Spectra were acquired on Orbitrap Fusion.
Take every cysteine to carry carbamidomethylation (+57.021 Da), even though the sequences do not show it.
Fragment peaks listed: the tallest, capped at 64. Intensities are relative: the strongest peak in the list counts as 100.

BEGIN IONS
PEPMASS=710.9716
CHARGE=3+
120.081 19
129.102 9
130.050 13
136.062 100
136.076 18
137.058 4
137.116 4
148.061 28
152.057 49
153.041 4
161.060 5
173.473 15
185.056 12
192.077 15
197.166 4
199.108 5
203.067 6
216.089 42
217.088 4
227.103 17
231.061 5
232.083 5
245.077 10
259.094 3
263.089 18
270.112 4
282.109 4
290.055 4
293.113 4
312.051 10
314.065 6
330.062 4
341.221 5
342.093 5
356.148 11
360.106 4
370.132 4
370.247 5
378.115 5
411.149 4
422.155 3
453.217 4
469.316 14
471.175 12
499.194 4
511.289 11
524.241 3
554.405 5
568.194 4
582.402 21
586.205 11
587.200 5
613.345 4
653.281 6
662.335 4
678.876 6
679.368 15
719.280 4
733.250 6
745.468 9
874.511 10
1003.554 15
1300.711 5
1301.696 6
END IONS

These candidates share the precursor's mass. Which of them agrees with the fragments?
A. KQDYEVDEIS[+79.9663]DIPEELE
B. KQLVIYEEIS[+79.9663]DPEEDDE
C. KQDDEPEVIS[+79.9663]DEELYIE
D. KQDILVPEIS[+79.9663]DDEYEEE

Choice B, KQLVIYEEIS[+79.9663]DPEEDDE. Counting the matched b and y ions gives 1 for A, 10 for B, 1 for C and 1 for D.

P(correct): 99%
Fragment assignments:
  148.061 y(1)
  582.402 b(5)
  120.081 b(2)-H2O++
  263.089 y(2)
  136.076 imm Y
  1003.554 b(8)
  469.316 b(4)
  130.050 y(1)-H2O
  471.175 internal DPEE
  356.148 internal PEE
  586.205 internal PEEDD
  874.511 b(7)
  245.077 y(2)-H2O
  745.468 b(6)
  733.250 y(6)
  341.221 internal QLV
  378.115 y(3)
  554.405 a(5)
  370.247 b(3)
  587.200 internal PEEDD iso1
  360.106 y(3)-H2O
  422.155 internal YEE